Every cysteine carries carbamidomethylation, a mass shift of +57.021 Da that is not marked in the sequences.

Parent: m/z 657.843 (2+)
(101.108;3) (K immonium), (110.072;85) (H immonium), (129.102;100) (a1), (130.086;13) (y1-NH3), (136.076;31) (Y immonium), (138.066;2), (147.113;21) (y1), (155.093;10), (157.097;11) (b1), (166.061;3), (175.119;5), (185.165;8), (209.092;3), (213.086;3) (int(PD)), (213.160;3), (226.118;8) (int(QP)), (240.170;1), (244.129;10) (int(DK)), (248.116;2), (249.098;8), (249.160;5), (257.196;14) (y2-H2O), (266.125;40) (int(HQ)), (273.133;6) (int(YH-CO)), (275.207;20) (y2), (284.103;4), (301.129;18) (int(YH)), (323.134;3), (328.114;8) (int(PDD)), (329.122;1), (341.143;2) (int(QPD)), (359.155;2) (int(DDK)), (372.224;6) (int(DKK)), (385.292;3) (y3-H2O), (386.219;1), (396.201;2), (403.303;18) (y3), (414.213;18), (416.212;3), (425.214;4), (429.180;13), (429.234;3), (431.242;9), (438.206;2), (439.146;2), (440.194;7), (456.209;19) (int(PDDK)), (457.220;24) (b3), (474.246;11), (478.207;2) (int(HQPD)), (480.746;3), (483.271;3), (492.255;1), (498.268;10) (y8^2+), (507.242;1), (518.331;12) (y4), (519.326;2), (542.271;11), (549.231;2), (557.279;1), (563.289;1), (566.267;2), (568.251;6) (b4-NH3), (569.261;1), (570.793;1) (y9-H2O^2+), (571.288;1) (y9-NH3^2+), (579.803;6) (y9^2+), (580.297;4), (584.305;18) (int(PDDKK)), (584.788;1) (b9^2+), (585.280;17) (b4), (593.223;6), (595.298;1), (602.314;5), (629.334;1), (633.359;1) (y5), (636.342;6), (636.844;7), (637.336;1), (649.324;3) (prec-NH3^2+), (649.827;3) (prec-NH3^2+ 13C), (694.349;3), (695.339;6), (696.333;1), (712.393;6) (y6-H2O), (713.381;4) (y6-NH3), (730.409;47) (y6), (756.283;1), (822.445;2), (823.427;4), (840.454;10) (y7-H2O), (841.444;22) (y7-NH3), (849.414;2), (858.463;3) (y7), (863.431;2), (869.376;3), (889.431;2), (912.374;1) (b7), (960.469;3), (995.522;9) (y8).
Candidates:
1. (+43.01)-LYHQPDDKKK: very high, 99%
Mods: carbamylation on the N-terminus
Elemental formula: C58H91N17O18
Calculated mass: 1313.6728 Da
Matched intensity: 75%

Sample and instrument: The sample originates from Homo sapiens. Sample conditions: material: lung tissue; clinical group: lung squamous cell carcinoma tumor; method: label-free LC-MS/MS, Q Exactive, basic reversed-phase fractionation; fraction: bRPLC fraction 12. Fragmentation was done with HCD.